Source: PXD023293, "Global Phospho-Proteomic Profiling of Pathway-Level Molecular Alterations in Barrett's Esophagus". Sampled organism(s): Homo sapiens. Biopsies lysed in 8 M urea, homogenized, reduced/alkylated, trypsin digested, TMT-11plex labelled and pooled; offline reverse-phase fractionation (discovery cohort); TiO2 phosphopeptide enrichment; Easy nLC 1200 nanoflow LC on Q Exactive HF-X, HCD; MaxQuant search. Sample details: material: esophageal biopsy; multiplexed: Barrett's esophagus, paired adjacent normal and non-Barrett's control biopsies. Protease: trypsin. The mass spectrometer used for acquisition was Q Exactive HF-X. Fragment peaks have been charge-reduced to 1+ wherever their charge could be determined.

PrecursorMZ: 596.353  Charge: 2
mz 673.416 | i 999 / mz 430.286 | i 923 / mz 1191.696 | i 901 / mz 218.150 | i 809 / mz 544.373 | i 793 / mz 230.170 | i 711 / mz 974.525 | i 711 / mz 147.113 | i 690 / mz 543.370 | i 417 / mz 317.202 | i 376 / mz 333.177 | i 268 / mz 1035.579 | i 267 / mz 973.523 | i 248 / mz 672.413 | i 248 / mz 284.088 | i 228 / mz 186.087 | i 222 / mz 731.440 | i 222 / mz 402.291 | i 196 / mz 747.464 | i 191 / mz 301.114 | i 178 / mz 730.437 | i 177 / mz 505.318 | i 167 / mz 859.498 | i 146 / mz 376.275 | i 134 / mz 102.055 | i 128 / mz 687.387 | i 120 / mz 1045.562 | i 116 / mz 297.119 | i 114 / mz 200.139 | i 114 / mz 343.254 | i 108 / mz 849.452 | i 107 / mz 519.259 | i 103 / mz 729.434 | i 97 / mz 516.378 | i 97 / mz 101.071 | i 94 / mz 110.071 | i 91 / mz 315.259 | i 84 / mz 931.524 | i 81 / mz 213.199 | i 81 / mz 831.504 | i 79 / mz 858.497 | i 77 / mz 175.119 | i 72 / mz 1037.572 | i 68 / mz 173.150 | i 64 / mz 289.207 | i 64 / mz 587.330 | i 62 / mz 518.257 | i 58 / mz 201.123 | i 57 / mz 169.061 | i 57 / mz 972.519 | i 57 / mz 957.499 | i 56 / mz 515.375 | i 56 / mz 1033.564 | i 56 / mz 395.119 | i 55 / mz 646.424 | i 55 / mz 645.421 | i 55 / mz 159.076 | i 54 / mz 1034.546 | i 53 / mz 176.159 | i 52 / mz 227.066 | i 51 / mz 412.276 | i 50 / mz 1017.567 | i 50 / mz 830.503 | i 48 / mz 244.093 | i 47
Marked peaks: 102.06 is E immonium, 230.17 is tag ion, 315.26 is a1, 343.25 is b1, 376.28 is y1, 402.29 is a2, 412.28 is b2-18, 430.29 is b2, 505.32 is y2, 687.39 is b5, 849.45 is y6, 1191.70 is precursor
Candidate: [+229.1629]-LSAADEK[+229.1629]
How sure: 85%
Competing matches: none found
Chemical formula: C46[13C]8H92N10[15N]2O17
Explained intensity: 27%
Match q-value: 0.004
Protein match: Transport and Golgi organization protein 1 homolog (MIA3, Q5JRA6)
Protein's organism: Homo sapiens